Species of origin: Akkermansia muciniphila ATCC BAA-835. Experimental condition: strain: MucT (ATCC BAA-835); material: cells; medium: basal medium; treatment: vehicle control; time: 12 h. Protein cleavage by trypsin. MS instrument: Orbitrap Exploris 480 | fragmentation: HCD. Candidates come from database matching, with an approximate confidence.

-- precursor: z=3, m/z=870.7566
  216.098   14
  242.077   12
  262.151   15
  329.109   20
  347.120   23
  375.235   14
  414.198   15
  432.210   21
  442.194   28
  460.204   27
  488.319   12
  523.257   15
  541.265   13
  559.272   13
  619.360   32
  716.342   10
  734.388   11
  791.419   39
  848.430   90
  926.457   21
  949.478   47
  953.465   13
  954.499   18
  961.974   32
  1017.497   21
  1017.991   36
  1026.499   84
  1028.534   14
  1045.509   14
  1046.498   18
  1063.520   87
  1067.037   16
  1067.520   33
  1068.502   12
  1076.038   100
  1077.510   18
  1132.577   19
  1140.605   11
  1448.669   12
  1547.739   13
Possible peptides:
1. GSDSLVEALRMDSSVNTGGDMLLSR	99%
Modifications: none | Bond coverage: 15 of 24 | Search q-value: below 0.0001 | Source protein: TonB-dependent receptor (Amuc_0336, B2UMW9) | Protein positions: 96-120 | Species: Akkermansia muciniphila
Assignments: 1076.038: y20++; 848.430: y8+; 1063.520: y10+; 1026.499: y19++; 949.478: y9+; 1017.991: y19-NH3++; 1067.520: y20-NH3++; 961.974: y18++; 619.360: y5+; 442.194: b5-H2O+; 460.204: b5+; 347.120: b4+; 432.210: a5+; 1017.497: y19-H2O++; 926.457: y17++; 329.109: b4-H2O+; 1132.577: y21++; 1046.498: y10-NH3+; 262.151: y2+; 523.257: y10-H2O++; 1028.534: b10+; 1045.509: y10-H2O+; 375.235: y3+; 216.098: NT internal; 1547.739: b15+; 953.465: y18-NH3++; 559.272: b6+; 541.265: b6-H2O+; 488.319: y4+; 242.077: b3-H2O+; 1448.669: b14+; 734.388: y6+